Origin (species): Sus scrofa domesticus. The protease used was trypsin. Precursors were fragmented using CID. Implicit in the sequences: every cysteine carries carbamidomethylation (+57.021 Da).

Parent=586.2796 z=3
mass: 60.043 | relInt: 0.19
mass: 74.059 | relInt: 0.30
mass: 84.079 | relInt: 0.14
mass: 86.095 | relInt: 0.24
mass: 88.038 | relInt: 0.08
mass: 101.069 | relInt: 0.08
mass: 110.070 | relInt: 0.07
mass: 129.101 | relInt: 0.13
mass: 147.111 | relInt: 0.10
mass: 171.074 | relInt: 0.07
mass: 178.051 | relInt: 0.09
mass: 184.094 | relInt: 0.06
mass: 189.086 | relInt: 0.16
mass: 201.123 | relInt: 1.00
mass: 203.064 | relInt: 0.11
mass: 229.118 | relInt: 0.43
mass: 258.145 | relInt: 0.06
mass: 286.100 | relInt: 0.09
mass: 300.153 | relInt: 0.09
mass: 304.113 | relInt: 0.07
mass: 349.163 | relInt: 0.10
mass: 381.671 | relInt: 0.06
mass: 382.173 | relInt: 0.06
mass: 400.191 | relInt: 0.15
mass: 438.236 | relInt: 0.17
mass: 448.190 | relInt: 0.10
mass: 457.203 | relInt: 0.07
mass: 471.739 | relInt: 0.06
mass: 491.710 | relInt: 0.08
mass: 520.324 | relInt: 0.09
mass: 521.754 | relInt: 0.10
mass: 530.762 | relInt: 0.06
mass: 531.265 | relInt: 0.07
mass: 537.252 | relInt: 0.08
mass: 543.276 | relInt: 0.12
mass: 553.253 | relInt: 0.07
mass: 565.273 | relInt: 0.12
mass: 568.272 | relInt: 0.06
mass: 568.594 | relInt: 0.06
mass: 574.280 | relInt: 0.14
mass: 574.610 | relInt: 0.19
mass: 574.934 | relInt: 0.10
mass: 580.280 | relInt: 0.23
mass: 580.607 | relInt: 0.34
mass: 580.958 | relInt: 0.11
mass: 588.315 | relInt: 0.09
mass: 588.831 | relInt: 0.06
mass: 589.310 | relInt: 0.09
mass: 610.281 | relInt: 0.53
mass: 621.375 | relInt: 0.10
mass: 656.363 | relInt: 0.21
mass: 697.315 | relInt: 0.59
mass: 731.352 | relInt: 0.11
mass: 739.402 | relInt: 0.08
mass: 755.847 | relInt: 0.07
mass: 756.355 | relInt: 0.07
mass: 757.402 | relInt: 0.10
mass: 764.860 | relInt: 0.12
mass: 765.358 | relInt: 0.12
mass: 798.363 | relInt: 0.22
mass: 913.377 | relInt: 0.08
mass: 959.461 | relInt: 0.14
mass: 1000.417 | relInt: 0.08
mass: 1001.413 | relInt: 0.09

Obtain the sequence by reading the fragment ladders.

The 3+ precursor at m/z 586.2796 corresponds to a neutral mass of 1755.817 Da.

Take water plus a proton (19.018) as the start and read the y series from the C-terminus:
y1 147.111: +128.093 = K
y3 438.236: +291.125 = a gap consistent with Q + Y
y4 553.253: +115.017 = D
y5 610.281: +57.028 = G
y6 697.315: +87.034 = S
y7 798.363: +101.048 = T
y8 913.377: +115.014 = D
y9 1000.417: +87.040 = S
Taking the last y ion from MH+ leaves 756.41 = an open gap

The b series is read from the N-terminus and starts from a proton (1.007):
b2 229.118: +228.111 = a gap consistent with D + L/I, or E + V, or M + P
b3 300.153: +71.035 = A
b5 543.276: +243.123 = a gap consistent with D + K, or R + S
b6 656.363: +113.087 = L/I
b7 757.402: +101.039 = T
b9 959.461: +202.059 = a gap consistent with A + M, or D + S

Reading, N- to C-terminus: [228.111]A[243.123]LTSDTSGD[291.125]K (unresolved stretches are given as masses). I and L are not distinguished.

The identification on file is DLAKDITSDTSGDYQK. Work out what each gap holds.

228.111: DL, 228.111 by calculation
243.123: KD, 243.122 by calculation
291.125: YQ, 291.122 by calculation
Total: 1755.816 Da calculated, 1755.817 Da from the precursor.

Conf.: confident, 99%
Identified fragments: 60.04 is imm. S; 74.06 is y1²⁺; 86.10 is imm. L/I; 88.04 is a1; 129.10 is y1-H2O; 147.11 is y1; 189.09 is int. TS; 201.12 is a2; 203.06 is int. SD; 229.12 is b2; 258.15 is y2-NH3; 286.10 is int. TSD-H2O; 300.15 is b3; 304.11 is int. TSD; 349.16 is y6²⁺; 438.24 is y3; 448.19 is y8-H2O²⁺; 457.20 is y8²⁺; 491.71 is y9-H2O²⁺; 521.75 is b10-H2O²⁺; 530.76 is b10²⁺; 531.27 is b10²⁺ iso1; 543.28 is b5; 553.25 is y4; 565.27 is b11-H2O²⁺; 574.28 is b11²⁺; 580.28 is prec-H2O³⁺; 580.61 is prec-NH3³⁺; 610.28 is y5; 656.36 is b6; 697.32 is y6; 739.40 is b7-H2O; 755.85 is y14-H2O²⁺; 756.36 is y14-NH3²⁺; 757.40 is b7; 764.86 is y14²⁺; 765.36 is y14²⁺ iso1; 798.36 is y7; 913.38 is y8; 959.46 is b9; 1000.42 is y9; 1001.41 is y9 iso1